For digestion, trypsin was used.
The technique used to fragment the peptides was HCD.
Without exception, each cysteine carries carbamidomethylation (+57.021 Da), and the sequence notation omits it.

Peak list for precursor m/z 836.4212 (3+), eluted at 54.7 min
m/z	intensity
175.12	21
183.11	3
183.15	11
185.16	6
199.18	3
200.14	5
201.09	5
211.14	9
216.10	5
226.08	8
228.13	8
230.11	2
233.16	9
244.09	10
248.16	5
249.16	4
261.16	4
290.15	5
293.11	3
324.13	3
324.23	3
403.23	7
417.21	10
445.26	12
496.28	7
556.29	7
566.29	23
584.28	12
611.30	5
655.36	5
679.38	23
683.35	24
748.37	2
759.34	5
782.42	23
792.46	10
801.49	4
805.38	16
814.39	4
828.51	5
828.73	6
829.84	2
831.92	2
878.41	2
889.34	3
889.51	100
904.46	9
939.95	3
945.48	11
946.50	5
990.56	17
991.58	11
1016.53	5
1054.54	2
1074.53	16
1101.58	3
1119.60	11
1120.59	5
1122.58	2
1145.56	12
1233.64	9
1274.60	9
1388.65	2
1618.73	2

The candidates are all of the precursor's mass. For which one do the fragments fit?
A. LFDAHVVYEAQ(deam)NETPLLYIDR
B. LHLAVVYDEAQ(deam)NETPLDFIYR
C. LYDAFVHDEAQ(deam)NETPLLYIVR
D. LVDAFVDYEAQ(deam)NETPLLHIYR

Answer A: LFDAHVVYEAQ(deam)NETPLLYIDR.

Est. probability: 0.98
Ions assigned: 175.12 (y1), 183.15 (int. PL-28), 201.09 (int. EA), 211.14 (int. PL), 216.10 (int. Q(deam)N-28), 233.16 (a2), 244.09 (int. Q(deam)N), 261.16 (b2), 290.15 (y2), 293.11 (int. YE), 324.13 (int. DAH), 324.23 (int. PLL), 403.23 (y3), 445.26 (y7^2), 556.29 (a5), 566.29 (y4), 584.28 (b5), 679.38 (y5), 683.35 (b6), 759.34 (b13^2), 782.42 (b7), 792.46 (y6), 889.51 (y7), 945.48 (b8), 990.56 (y8), 1074.53 (b9), 1101.58 (y9-18), 1119.60 (y9), 1145.56 (b10), 1233.64 (y10), 1274.60 (b11), 1388.65 (b12), 1618.73 (b14)